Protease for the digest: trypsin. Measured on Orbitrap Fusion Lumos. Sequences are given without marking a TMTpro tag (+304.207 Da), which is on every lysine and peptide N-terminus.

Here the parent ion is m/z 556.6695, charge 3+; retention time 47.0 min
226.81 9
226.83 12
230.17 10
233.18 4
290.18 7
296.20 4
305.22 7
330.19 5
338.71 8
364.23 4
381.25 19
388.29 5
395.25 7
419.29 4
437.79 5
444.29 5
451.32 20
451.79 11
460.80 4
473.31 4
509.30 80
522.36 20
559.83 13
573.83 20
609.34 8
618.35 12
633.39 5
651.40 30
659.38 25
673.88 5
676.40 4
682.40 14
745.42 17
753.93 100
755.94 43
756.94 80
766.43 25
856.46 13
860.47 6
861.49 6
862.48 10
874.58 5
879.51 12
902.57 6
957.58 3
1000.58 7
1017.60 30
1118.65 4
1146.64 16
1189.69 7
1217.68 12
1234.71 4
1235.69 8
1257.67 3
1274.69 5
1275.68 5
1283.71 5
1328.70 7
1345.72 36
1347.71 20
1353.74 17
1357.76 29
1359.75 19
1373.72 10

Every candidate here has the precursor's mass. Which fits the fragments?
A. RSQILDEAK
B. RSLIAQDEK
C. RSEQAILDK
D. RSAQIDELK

A - RSQILDEAK.

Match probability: 99%
Identified fragments: whole tag 305.22, b3-NH3 2+ 330.19, b3 2+ 338.71, b4 2+ 395.25, y1 451.32, b5 2+ 451.79, b6 2+ 509.30, y2 522.36, b7 2+ 573.83, b8 2+ 609.34, y3-H2O 633.39, y3 651.40, b3-NH3 659.38, b3 676.40, y4 766.43, y5-NH3 862.48, a5 874.58, y5 879.51, b5 902.57, b6-NH3 1000.58, b6 1017.60, a7 1118.65, b7 1146.64, y8-H2O 1189.69, b8 1217.68